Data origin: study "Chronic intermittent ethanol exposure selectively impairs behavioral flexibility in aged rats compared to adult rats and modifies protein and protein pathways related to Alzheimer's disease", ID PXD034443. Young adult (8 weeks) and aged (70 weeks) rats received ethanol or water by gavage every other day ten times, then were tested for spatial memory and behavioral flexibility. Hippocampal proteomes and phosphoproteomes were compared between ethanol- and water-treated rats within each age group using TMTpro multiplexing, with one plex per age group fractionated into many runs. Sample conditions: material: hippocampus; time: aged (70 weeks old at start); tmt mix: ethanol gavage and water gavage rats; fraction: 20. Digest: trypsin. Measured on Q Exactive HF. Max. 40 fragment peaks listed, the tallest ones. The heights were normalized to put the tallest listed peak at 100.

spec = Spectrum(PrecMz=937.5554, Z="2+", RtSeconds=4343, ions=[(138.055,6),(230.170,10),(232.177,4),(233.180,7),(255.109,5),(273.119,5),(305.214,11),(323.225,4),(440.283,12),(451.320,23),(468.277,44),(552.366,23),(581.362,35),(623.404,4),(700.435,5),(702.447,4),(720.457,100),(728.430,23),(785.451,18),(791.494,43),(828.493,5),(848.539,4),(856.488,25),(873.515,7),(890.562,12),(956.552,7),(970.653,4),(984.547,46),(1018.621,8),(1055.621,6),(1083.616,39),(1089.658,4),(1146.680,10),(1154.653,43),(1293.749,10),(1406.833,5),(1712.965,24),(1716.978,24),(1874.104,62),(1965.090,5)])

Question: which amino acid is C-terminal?
That is lysine (K).

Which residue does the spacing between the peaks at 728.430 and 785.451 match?
The distance between the peaks is 57.021, which fits the residue mass of glycine (G), 57.021.

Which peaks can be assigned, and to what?
720.457 y4 | 1874.104 prec | 984.547 b6 | 468.277 b1 | 1154.653 b8 | 791.494 y5 | 1083.616 b7 | 581.362 b2 | 856.488 b5 | 728.430 b3 | 451.320 y1 | 552.366 y2 | 785.451 b4 | 890.562 y6 | 440.283 a1 | 305.214 whole tag | 1293.749 y10 | 1146.680 y9 | 1018.621 y7 | 956.552 a6 | 1055.621 a7 | 828.493 a5 | 1406.833 y11 | 700.435 a3 | 1089.658 y8 | 702.447 y4-H2O | 623.404 y3

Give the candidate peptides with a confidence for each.
(tmtpro)-YIFGAQVAPATK(tmtpro)
Estimated confidence: confident, 99%
Also possible: none close

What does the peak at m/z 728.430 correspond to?
Peak m/z 728.430 -> b3: the first 3 residues (YIF), charge 1+.

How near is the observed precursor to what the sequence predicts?
The deviation from the calculated m/z of 937.5552 is +0.2 ppm.

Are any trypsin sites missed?
No site was missed.